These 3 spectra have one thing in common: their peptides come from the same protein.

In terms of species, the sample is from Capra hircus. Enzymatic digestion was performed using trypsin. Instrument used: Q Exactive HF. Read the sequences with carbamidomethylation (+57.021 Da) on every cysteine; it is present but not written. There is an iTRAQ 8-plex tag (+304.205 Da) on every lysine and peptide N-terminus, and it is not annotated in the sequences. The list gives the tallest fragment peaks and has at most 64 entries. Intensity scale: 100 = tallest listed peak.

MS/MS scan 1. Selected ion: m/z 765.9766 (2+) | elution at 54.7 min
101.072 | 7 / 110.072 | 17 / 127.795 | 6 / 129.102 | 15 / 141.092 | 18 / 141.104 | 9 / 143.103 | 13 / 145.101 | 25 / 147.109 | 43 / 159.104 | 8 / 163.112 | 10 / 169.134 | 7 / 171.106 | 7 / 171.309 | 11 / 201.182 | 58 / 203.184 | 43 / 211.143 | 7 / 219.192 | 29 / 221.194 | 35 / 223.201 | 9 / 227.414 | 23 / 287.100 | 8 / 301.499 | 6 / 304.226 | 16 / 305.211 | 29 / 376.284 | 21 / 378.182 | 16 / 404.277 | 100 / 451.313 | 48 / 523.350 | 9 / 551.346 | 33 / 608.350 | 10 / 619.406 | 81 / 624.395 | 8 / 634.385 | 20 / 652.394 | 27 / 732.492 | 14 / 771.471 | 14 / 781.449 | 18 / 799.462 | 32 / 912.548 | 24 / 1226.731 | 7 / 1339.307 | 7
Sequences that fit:
- VFTFLPAK (prob. 0.99)
Fragment assignments: 404.277 (b1), 619.406 (y3), 451.313 (y1), 551.346 (b2), 799.462 (b4), 305.211 (intact tag), 652.394 (b3), 912.548 (b5), 376.284 (a1), 634.385 (b3-H2O), 781.449 (b4-H2O), 771.471 (a4), 732.492 (y4), 523.350 (a2), 624.395 (a3), 211.143 (internal-LP)

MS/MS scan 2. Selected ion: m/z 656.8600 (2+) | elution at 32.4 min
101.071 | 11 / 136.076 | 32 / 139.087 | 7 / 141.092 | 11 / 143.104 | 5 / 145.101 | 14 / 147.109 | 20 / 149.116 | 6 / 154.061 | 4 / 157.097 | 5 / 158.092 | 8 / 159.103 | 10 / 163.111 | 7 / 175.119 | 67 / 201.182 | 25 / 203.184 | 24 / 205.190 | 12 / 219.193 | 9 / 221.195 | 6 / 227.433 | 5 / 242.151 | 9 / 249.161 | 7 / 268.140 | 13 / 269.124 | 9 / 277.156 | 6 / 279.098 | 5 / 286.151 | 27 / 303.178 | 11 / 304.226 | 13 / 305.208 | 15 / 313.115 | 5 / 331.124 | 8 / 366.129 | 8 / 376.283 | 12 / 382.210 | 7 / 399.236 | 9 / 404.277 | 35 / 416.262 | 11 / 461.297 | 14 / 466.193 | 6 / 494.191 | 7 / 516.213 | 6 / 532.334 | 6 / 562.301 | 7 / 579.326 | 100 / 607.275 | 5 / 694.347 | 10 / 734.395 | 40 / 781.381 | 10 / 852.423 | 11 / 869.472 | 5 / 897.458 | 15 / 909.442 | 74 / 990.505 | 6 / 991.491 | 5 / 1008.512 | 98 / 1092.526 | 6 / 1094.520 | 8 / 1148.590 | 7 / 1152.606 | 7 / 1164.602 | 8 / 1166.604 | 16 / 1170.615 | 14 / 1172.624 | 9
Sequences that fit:
- VGASDYLQR (prob. 0.99)
Fragment assignments: 579.326 (y4), 909.442 (y8), 175.119 (y1), 734.395 (b5), 404.277 (b1), 136.076 (immonium Y), 286.151 (y2-NH3), 897.458 (b6), 461.297 (b2), 376.283 (a1), 852.423 (y7), 303.178 (y2), 416.262 (y3), 101.071 (immonium Q), 781.381 (y6), 694.347 (y5), 399.236 (y3-NH3), 242.151 (internal-LQ), 158.092 (y1-NH3), 331.124 (internal-GASD), 366.129 (internal-SDY), 249.161 (internal-YL-CO), 562.301 (y4-NH3), 277.156 (internal-YL), 532.334 (b3), 279.098 (internal-DY)

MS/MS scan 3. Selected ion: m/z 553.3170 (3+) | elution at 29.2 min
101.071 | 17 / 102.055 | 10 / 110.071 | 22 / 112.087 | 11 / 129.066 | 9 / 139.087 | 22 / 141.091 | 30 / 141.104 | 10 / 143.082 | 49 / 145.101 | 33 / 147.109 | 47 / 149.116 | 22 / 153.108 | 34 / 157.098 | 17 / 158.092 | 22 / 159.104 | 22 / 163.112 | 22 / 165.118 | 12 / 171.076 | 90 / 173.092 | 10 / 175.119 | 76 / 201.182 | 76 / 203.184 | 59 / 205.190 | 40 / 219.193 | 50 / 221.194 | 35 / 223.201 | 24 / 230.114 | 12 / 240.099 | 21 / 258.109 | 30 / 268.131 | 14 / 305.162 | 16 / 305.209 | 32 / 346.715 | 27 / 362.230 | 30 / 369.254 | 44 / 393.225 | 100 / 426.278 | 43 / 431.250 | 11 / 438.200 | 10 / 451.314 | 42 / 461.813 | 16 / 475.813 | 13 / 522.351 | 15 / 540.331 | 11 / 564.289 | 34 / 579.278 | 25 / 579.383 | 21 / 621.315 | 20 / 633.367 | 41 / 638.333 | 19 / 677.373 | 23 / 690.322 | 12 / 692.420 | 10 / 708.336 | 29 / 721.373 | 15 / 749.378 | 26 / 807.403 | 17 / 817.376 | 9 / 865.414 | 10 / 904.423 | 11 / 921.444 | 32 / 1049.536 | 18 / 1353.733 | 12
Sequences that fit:
- KNVEADAFR (prob. 0.99)
Fragment assignments: 393.225 (y3), 175.119 (y1), 369.254 (b1^2), 426.278 (b2^2), 633.367 (b6^2), 305.209 (intact tag), 921.444 (y8), 258.109 (internal-ADA), 708.336 (y6), 579.278 (y5), 158.092 (y1-NH3), 807.403 (y7), 305.162 (y2-NH3), 475.813 (b3^2), 690.322 (y6-H2O), 540.331 (b4^2), 904.423 (y8-NH3), 112.087 (immonium R-NH3), 102.055 (immonium E)

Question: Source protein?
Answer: F-box protein 22 (FBXO22, A0A8C2QY18).

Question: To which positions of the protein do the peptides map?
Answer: VFTFLPAK (78-85), VGASDYLQR (275-283), KNVEADAFR (383-391).

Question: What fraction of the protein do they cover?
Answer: They cover 26 of 448 residues (6%).